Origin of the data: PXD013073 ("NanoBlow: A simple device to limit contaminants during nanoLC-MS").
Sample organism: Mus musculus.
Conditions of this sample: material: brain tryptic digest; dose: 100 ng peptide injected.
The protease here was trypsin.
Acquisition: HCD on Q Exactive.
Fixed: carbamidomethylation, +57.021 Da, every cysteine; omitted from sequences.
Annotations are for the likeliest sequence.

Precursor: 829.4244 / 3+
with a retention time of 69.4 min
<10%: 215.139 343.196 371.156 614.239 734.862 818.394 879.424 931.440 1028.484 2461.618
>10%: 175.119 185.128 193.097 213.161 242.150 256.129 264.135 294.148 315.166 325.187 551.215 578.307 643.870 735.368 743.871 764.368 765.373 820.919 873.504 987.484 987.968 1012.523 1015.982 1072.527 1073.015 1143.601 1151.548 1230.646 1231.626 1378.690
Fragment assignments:
y1: 175.119
y9: 1012.523
y15²⁺: 879.424
y17²⁺: 987.484
y18²⁺: 1015.982
y19²⁺: 1072.527
y21²⁺: 1151.548
b2: 185.128
b3: 242.150
b4: 343.196
b4-H2O: 325.187
Plausible peptides:
1. LAGTLGSEQDQNFLNHSGISLER	probable
Mods: none
Elemental formula: C105H168N32O38
Precursor error: +12.7 ppm
Matched intensity: 25%
Backbone bonds with an ion: 8 of 22
Neutral mass: 2485.251 Da
Order not fixed by the main ion series: L1-A2, S7-E8, Q9-L14, N15-E22